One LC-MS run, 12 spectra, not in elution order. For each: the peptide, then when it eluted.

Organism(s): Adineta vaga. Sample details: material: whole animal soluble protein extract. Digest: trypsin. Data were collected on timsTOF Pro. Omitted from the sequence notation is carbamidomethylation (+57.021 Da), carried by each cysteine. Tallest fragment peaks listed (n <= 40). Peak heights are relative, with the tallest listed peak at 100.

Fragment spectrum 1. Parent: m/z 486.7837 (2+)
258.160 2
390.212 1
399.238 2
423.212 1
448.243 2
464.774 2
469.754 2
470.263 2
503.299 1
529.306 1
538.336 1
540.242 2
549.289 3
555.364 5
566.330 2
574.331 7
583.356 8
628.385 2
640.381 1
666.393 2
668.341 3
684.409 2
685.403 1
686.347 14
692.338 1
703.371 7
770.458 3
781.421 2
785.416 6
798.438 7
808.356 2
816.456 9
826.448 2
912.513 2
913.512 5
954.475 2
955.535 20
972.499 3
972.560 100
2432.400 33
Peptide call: RLEAITNR
Conf.: high, 99%
Peak identities: y3 = 390.212 | b3 = 399.238 | b4 = 470.263 | y4 = 503.299 | a5 = 555.364 | b5-NH3 = 566.330 | y5 = 574.331 | b5 = 583.356 | b6-H2O = 666.393 | b6 = 684.409 | y6-NH3 = 686.347 | y6 = 703.371 | b7-NH3 = 781.421 | b7 = 798.438 | y7 = 816.456 | precursor = 972.560
Probable co-eluting peptide: WVHTSVDK (2+, m/z 486.25): b3 = 423.212 | y4 = 448.243 | y5 = 549.289 | y7 = 785.416
RT (min): 8.7

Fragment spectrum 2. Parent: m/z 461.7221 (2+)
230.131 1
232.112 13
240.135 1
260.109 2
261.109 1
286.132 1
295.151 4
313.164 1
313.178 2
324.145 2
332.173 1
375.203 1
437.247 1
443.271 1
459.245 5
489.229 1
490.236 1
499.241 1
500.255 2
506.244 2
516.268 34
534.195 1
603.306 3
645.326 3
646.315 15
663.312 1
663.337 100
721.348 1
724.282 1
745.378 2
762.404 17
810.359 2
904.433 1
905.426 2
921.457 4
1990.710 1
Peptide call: CVFGFHR
Conf.: high, 99%
Peak identities: a2 = 232.112 | b2 = 260.109 | y2-NH3 = 295.151 | y5++ = 332.173 | y3 = 459.245 | y4-NH3 = 499.241 | y4 = 516.268 | y5-NH3 = 646.315 | y5 = 663.337 | y6-NH3 = 745.378 | y6 = 762.404
RT (min): 23.8

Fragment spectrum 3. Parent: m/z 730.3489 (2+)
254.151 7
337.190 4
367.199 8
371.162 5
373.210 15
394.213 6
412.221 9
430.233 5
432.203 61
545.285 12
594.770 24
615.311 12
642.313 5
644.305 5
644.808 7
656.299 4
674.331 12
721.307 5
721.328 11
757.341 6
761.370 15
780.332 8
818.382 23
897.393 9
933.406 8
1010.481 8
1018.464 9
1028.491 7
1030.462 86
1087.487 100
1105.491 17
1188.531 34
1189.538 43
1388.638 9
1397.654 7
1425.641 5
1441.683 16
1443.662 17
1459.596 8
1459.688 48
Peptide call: ATVTGPDGSEIPCR
Conf.: high, 99%
Peak identities: b3-H2O = 254.151 | b4 = 373.210 | b5-H2O = 412.221 | b5 = 430.233 | y3 = 432.203 | y4 = 545.285 | y11++ = 594.770 | b7 = 642.313 | y12++ = 644.305 | y12++ isotope = 644.808 | y5 = 674.331 | y6 = 761.370 | y7 = 818.382 | b10-H2O = 897.393 | y8 = 933.406 | b11-H2O = 1010.481 | b11 = 1028.491 | y9 = 1030.462 | y10 = 1087.487 | y11 = 1188.531 | y11 isotope = 1189.538 | y13 = 1388.638 | precursor = 1459.688
RT (min): 32.6

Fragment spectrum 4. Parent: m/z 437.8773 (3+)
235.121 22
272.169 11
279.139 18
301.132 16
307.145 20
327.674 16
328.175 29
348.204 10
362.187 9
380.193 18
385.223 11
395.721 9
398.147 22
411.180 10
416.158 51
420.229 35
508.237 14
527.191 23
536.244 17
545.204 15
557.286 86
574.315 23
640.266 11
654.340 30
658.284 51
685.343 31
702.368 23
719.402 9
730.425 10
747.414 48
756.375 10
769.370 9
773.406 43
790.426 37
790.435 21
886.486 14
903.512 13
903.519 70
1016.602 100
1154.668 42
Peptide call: LEHYDPHICK
Conf.: high, 99%
Peak identities: y2 = 307.145 | y5++ = 327.674 | internal PHI = 348.204 | b3-H2O = 362.187 | b3 = 380.193 | internal HIC = 411.180 | internal HYD = 416.158 | y3 = 420.229 | internal PHIC = 508.237 | y4 = 557.286 | y5 = 654.340 | b5 = 658.284 | y6 = 769.370
RT (min): 15.4

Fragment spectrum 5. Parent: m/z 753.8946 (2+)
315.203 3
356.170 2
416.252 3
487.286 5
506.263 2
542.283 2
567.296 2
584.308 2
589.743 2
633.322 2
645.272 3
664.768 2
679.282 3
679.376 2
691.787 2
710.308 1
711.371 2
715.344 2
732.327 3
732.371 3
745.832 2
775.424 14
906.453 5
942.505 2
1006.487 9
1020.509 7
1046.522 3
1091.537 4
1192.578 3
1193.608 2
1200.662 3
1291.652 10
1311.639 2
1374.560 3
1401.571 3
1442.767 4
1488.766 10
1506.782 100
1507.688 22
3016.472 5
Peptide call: SKVTANMPLTETSK
Conf.: high, 99%
Peak identities: b3 = 315.203 | b4 = 416.252 | b5 = 487.286 | internal PLTET = 542.283 | b6-NH3 = 584.308 | b7-NH3 = 715.344 | b7 = 732.371 | y7 = 775.424 | y8 = 906.453 | b9 = 942.505 | y9 = 1020.509 | y10 = 1091.537 | y11 = 1192.578 | y12 = 1291.652 | precursor = 1506.782
RT (min): 23.3

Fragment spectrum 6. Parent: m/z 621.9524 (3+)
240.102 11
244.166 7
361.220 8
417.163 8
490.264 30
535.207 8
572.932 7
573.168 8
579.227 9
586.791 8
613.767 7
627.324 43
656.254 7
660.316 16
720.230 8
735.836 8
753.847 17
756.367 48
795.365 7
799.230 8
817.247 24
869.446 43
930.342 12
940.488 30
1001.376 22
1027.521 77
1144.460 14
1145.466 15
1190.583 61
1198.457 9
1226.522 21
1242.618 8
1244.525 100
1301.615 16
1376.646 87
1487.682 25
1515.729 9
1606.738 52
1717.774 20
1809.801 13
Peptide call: EQTEGEYSALEHESVR
Conf.: high, 99%
Peak identities: b2-H2O = 240.102 | y3 = 361.220 | internal TEGE = 417.163 | y4 = 490.264 | y10-H2O++ = 586.791 | y5 = 627.324 | b6-H2O = 656.254 | y11++ = 660.316 | y6 = 756.367 | y14-NH3++ = 795.365 | y7 = 869.446 | y8 = 940.488 | y9 = 1027.521 | y10 = 1190.583 | y11-H2O = 1301.615 | y12 = 1376.646 | y13-H2O = 1487.682 | y14 = 1606.738 | y15-NH3 = 1717.774
RT (min): 32.5

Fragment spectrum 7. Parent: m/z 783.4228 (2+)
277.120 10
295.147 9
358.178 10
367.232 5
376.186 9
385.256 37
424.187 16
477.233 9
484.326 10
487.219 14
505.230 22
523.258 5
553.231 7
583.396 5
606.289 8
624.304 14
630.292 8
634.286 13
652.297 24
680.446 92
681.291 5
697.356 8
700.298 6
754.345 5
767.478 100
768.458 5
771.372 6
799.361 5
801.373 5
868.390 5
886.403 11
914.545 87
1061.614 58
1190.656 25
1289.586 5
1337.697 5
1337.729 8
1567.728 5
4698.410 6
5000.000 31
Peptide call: EVFEFFSPVVPIR
Conf.: high, 99%
Peak identities: internal FE = 277.120 | internal FF = 295.147 | b3-H2O = 358.178 | b3 = 376.186 | y3 = 385.256 | internal FEF = 424.187 | a4 = 477.233 | y4 = 484.326 | b4-H2O = 487.219 | b4 = 505.230 | internal VFEF = 523.258 | y5 = 583.396 | a5 = 624.304 | b5-H2O = 634.286 | b5 = 652.297 | y6 = 680.446 | y7 = 767.478 | a6 = 771.372 | b6 = 799.361 | b7-H2O = 868.390 | b7 = 886.403 | y8 = 914.545 | y9 = 1061.614 | y10 = 1190.656 | y11 = 1337.729
RT (min): 89.7

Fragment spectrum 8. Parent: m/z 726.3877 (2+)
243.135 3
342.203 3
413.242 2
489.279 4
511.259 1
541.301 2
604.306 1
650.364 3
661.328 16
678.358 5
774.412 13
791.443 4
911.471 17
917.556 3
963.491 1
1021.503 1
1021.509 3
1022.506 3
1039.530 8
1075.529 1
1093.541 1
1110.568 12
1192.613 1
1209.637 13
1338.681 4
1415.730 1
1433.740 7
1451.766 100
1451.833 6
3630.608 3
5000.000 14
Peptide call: ILDAQHLIDEER
Conf.: fairly high, 90%
Peak identities: b3 = 342.203 | b4 = 413.242 | y8-H2O++ = 511.259 | b5 = 541.301 | y10-H2O++ = 604.306 | y5 = 661.328 | b6 = 678.358 | y6 = 774.412 | b7 = 791.443 | y7 = 911.471 | y8-H2O = 1021.509 | y8-NH3 = 1022.506 | y8 = 1039.530 | y9-NH3 = 1093.541 | y9 = 1110.568 | y11 = 1338.681 | precursor = 1451.766
RT (min): 58.0

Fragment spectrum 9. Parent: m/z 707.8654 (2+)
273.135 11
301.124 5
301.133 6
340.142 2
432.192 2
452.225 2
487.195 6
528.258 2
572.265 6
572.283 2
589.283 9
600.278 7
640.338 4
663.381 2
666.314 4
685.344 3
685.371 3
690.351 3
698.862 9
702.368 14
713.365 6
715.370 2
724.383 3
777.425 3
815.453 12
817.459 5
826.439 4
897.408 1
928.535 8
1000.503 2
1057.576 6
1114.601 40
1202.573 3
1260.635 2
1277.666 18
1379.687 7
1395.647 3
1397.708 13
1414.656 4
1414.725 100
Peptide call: HYGEIIIHNYR
Conf.: high, 99%
Peak identities: a2 = 273.135 | b2 = 301.133 | b3-H2O = 340.142 | y3 = 452.225 | b4 = 487.195 | internal IHNY = 528.258 | a5 = 572.283 | y4 = 589.283 | b5 = 600.278 | y5-NH3 = 685.344 | a6 = 685.371 | precursor-H2O++ = 698.862 | y5 = 702.368 | b6 = 713.365 | y6 = 815.453 | b7 = 826.439 | y7 = 928.535 | y8 = 1057.576 | y9 = 1114.601 | y10-NH3 = 1260.635 | y10 = 1277.666 | precursor = 1414.725
RT (min): 27.9

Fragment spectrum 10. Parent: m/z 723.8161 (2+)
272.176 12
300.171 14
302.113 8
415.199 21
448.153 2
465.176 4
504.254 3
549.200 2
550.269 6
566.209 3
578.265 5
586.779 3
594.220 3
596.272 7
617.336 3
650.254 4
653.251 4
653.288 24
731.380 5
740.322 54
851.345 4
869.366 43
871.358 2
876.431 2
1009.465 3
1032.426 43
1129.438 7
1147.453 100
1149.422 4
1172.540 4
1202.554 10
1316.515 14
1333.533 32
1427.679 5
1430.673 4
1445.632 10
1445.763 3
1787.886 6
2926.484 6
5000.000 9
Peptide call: IWDYESGEYER
Conf.: high, 99%
Peak identities: a2 = 272.176 | b2 = 300.171 | internal WD = 302.113 | b3 = 415.199 | internal WDY = 465.176 | a4 = 550.269 | b4 = 578.265 | internal WDYE = 594.220 | y4 = 596.272 | y5 = 653.288 | y6 = 740.322 | y7 = 869.366 | y8 = 1032.426 | y9-H2O = 1129.438 | y9 = 1147.453 | y10-NH3 = 1316.515 | y10 = 1333.533
RT (min): 42.8

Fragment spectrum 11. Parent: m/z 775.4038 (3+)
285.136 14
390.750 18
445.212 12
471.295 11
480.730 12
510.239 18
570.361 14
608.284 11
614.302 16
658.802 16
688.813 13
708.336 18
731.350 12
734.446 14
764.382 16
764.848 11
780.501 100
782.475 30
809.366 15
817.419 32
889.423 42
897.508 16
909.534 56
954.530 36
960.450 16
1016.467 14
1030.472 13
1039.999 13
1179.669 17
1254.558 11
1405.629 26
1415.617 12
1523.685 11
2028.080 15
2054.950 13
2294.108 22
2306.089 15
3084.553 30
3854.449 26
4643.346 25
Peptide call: FHVETFQAGQGNVEPIVINPK
Conf.: high, 99%
Peak identities: b2 = 285.136 | y7++ = 390.750 | b7++ = 445.212 | y4 = 471.295 | b8++ = 480.730 | y5 = 570.361 | b5 = 614.302 | b12++ = 658.802 | b13++ = 708.336 | y7 = 780.501 | b7 = 889.423 | y8 = 909.534 | b8 = 960.450 | y11 = 1179.669
RT (min): 63.2

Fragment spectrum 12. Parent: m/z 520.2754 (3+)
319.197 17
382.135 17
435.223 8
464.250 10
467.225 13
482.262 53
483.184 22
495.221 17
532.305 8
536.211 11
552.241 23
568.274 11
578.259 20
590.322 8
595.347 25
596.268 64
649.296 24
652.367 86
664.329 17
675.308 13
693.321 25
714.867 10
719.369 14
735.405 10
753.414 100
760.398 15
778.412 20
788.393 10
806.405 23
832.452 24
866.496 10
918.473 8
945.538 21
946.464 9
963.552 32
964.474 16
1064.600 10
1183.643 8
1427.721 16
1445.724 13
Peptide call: LDEHTPLTGLYTAK
Conf.: high, 99%
Peak identities: y3 = 319.197 | internal DEH = 382.135 | internal TGLY = 435.223 | y4-H2O = 464.250 | a4 = 467.225 | y4 = 482.262 | internal DEHT = 483.184 | b4 = 495.221 | a5 = 568.274 | b5-H2O = 578.259 | y5 = 595.347 | b5 = 596.268 | y6 = 652.367 | b6-H2O = 675.308 | b6 = 693.321 | y7-H2O = 735.405 | y7 = 753.414 | a7 = 778.412 | b7-H2O = 788.393 | b7 = 806.405 | y8 = 866.496 | y9-H2O = 945.538 | b9-H2O = 946.464 | y9 = 963.552 | b9 = 964.474 | y10 = 1064.600 | y11-H2O = 1183.643 | y13-H2O = 1427.721 | y13 = 1445.724
RT (min): 46.2